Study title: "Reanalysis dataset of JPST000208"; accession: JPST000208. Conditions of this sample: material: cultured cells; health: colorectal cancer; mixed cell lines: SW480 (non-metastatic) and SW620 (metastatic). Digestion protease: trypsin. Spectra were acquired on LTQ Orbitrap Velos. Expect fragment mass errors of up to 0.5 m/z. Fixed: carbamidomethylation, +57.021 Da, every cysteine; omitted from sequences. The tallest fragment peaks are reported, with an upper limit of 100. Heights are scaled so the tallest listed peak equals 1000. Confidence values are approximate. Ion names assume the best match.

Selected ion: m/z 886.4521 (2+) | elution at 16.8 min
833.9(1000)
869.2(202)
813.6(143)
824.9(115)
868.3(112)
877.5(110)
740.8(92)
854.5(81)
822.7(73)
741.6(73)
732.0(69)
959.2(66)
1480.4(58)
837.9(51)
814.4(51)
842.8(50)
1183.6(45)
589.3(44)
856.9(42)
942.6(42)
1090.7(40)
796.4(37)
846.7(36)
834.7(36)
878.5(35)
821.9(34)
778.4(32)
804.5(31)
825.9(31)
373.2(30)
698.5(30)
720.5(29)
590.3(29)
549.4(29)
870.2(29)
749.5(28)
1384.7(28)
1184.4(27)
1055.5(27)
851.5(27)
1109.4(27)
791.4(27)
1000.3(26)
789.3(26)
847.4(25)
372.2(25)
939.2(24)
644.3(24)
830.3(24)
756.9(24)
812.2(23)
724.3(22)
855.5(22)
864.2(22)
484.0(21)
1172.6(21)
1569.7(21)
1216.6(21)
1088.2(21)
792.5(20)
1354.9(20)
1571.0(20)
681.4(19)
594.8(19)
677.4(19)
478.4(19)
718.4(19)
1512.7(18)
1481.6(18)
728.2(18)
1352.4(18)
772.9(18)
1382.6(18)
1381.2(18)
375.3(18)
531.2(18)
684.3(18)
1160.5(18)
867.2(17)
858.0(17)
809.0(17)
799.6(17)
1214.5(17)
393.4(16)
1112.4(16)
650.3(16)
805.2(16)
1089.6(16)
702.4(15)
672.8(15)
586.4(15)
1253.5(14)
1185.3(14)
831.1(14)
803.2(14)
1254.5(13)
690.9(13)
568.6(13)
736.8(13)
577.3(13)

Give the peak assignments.
589.3 y5, 740.8 y12++, 1055.5 b8, 1183.6 b9, 372.2 y3-H2O, 373.2 y3-NH3, 796.4 b6-NH3, 813.6 b13++ or b6, 877.5 precursor-H2O++

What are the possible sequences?
YKTQYEELKAQQDK, 0.99

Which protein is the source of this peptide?
Nucleoprotein TPR (TPR, P12270), residues 1441 to 1454.

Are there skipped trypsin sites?
2, after K2 and K9.

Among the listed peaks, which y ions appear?
y5 and y12.

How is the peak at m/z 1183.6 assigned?
mz=1183.6; ion=b9; description=the first 9 residues (YKTQYEELK), charge 1+